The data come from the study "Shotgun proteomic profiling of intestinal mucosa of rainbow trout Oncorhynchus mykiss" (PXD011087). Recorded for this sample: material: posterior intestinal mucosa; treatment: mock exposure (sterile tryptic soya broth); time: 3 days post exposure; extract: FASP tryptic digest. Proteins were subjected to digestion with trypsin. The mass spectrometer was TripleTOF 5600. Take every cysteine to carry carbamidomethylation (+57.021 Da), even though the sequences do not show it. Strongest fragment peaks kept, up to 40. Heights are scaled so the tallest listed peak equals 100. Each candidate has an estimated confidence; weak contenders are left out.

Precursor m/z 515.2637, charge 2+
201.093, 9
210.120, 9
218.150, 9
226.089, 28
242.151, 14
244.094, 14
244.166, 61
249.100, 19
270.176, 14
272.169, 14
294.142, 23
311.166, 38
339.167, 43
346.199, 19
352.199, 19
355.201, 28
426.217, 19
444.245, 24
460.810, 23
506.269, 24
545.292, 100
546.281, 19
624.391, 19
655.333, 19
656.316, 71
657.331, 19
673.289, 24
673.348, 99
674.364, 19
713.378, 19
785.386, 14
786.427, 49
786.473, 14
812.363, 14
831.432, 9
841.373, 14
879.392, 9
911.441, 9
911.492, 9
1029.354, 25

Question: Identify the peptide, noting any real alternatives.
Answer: ENIQTAEPK
Estimated probability: 0.99

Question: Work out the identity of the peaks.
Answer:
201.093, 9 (unassigned)
210.120, 9 (unassigned)
218.150, 9 (unassigned)
226.089, 28 (unassigned)
242.151, 14 (internal-IQ)
244.094, 14 (b2)
244.166, 61 (y2)
249.100, 19 (unassigned)
270.176, 14 (unassigned)
272.169, 14 (unassigned)
294.142, 23 (unassigned)
311.166, 38 (unassigned)
339.167, 43 (b3-H2O)
346.199, 19 (unassigned)
352.199, 19 (unassigned)
355.201, 28 (y3-H2O)
426.217, 19 (unassigned)
444.245, 24 (y4)
460.810, 23 (unassigned)
506.269, 24 (unassigned)
545.292, 100 (y5)
546.281, 19 (unassigned)
624.391, 19 (unassigned)
655.333, 19 (y6-H2O)
656.316, 71 (y6-NH3)
657.331, 19 (b6)
673.289, 24 (unassigned)
673.348, 99 (y6)
674.364, 19 (unassigned)
713.378, 19 (unassigned)
785.386, 14 (unassigned)
786.427, 49 (y7)
786.473, 14 (unassigned)
812.363, 14 (unassigned)
831.432, 9 (unassigned)
841.373, 14 (unassigned)
879.392, 9 (unassigned)
911.441, 9 (unassigned)
911.492, 9 (unassigned)
1029.354, 25 (unassigned)

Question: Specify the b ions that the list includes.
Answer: b2 and b6.

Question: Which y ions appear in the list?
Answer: y2, y4, y5, y6 and y7.